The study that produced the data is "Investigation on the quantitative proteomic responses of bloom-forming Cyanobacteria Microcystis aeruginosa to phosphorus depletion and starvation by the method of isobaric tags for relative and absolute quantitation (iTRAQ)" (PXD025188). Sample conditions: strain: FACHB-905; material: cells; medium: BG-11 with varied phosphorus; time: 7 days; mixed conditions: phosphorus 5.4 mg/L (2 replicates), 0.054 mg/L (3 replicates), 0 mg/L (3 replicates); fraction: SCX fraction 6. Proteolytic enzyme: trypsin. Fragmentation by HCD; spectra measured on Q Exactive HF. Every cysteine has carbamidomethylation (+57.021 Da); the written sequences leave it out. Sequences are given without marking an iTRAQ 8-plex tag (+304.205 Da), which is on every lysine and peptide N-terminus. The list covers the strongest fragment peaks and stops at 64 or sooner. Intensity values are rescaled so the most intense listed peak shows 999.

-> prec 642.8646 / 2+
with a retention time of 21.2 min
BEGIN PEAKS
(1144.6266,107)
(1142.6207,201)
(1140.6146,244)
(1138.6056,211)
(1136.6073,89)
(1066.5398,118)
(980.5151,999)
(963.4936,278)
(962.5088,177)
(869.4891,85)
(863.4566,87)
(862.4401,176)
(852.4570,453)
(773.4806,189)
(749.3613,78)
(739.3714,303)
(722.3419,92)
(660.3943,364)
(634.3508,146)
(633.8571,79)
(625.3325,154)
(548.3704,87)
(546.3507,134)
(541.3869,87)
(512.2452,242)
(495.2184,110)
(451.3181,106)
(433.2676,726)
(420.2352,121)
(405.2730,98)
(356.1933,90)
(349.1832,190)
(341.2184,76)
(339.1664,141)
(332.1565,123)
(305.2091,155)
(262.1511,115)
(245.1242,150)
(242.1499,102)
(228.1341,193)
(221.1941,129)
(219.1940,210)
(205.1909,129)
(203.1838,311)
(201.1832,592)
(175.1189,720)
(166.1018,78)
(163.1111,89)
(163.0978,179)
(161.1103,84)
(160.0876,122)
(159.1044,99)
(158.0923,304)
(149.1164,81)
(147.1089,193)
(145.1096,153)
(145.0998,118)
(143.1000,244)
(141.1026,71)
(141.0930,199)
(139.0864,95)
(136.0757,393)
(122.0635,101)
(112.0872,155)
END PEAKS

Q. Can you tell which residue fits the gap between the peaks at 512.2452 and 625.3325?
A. Taking the difference yields 113.0873, in agreement with leucine or isoleucine (L/I), residue mass 113.0841.

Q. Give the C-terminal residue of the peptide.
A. Arginine, written R.

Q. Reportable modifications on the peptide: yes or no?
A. Modifications to report: none.

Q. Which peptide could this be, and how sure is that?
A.
1. QLNLYSSR: 99%

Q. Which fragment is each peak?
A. 112.0872 = imm(R-NH3), 136.0757 = imm(Y), 158.0923 = y1-NH3, 175.1189 = y1, 228.1341 = internal-LN, 245.1242 = y2-NH3, 262.1511 = y2, 332.1565 = y3-NH3, 341.2184 = internal-LNL, 349.1832 = y3, 405.2730 = a1, 433.2676 = b1, 495.2184 = y4-NH3, 512.2452 = y4, 546.3507 = b2, 625.3325 = y5, 633.8571 = precursor-H2O^2, 634.3508 = precursor-NH3^2, 660.3943 = b3, 722.3419 = y6-NH3, 739.3714 = y6, 773.4806 = b4, 852.4570 = y7

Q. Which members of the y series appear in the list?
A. y1, y2, y3, y4, y5, y6 and y7.

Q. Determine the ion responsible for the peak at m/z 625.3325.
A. m/z 625.3325 is identified as y5, representing the last 5 residues (LYSSR), charge 1+.

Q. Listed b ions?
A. b1, b2, b3 and b4.

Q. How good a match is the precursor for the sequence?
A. Calculation gives m/z 642.8643, hence an error of +0.5 ppm.